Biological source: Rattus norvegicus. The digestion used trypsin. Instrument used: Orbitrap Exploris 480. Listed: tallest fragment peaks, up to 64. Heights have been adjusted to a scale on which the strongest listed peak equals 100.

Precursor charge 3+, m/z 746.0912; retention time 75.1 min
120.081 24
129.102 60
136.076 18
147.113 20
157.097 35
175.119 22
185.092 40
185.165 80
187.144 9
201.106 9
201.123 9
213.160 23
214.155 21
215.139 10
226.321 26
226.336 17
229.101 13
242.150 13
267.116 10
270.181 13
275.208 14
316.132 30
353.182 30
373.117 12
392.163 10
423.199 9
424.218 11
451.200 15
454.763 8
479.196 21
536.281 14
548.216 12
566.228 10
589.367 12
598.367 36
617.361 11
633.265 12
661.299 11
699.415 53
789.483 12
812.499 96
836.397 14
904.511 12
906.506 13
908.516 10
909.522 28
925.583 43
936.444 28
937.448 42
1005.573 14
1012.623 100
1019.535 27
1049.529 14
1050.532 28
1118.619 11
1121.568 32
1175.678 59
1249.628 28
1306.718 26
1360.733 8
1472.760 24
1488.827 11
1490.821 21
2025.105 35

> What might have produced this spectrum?
VIGIDHIKELVDDSITNVKK
Match confidence: almost certain

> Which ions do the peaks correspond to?
129.102 y1-H2O, 147.113 y1, 185.165 a2, 213.160 b2, 270.181 b3, 275.208 y2, 589.367 y5, 789.483 y7, 904.511 y8, 1005.573 b9, 1019.535 y9, 1360.733 y12, 1488.827 y13